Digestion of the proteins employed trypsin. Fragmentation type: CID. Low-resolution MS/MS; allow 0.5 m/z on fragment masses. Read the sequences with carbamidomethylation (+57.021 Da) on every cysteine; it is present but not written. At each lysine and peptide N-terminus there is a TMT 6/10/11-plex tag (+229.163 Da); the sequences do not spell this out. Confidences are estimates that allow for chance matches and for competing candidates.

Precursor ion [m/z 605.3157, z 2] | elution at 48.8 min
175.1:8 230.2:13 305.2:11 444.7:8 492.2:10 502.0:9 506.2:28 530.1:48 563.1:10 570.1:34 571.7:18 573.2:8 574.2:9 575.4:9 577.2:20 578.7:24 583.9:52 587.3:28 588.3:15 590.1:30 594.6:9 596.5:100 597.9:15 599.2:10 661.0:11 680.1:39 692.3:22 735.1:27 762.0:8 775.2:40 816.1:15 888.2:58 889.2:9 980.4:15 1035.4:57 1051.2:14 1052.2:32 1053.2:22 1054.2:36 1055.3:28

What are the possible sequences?
1. GNEMNLFR [0.98]

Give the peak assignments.
596.5	parent-H2O^2
888.2	b6
1035.4	b7
530.1	b3
775.2	b5
680.1	y5
661.0	b4
889.2	b6 M+1
502.0	a3
175.1	y1

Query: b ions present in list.
b3, b4, b5, b6 and b7.